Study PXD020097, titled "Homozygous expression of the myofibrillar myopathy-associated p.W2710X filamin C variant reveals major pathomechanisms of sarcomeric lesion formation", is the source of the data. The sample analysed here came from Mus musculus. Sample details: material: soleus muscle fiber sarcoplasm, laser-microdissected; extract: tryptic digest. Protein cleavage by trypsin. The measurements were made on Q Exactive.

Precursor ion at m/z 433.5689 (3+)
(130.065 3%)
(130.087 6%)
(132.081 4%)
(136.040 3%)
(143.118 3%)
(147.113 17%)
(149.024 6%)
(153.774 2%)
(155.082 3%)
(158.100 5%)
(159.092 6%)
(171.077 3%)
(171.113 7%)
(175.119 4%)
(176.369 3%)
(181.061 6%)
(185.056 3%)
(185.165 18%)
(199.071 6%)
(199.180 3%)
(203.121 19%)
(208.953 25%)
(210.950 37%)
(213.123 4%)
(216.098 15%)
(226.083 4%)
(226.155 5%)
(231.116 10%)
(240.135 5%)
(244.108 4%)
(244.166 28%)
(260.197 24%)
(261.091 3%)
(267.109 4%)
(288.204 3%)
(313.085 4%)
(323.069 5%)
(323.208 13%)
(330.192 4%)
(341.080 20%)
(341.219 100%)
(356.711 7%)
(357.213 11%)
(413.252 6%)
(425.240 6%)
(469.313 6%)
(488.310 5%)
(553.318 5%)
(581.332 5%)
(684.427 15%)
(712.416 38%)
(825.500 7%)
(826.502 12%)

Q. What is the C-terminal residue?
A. K, lysine.

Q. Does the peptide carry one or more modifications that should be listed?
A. None to report.

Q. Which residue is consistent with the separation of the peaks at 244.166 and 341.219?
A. Measured gap 97.053 versus residue mass 97.053: a match to proline (P).

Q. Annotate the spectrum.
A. 130.087 -> y1-NH3, 147.113 -> y1, 159.092 -> immonium W, 171.113 -> y3 2+, 203.121 -> int. MV-CO, 216.098 -> a2, 226.083 -> b2-H2O, 226.155 -> y2-H2O, 231.116 -> int. MV, 244.108 -> int. GW, 244.166 -> y2, 261.091 -> int. EM, 323.208 -> y3-H2O, 341.219 -> y3, 356.711 -> y6 2+, 413.252 -> y7 2+, 469.313 -> y4, 712.416 -> y6, 825.500 -> y7

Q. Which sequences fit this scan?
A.
1. NEMVIGWKPPK [99%]

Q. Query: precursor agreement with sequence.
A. Taking 433.5690 as the calculated m/z, the error equals -0.3 ppm.

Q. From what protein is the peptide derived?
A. Myomesin-3 (Myom3, A2ABU4), residues 716 to 726.

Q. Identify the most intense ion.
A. That's y3 at m/z 341.219, in other words the last 3 residues (PPK), charge 1+.

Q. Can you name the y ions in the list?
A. y1, y2, y3, y4, y6 and y7.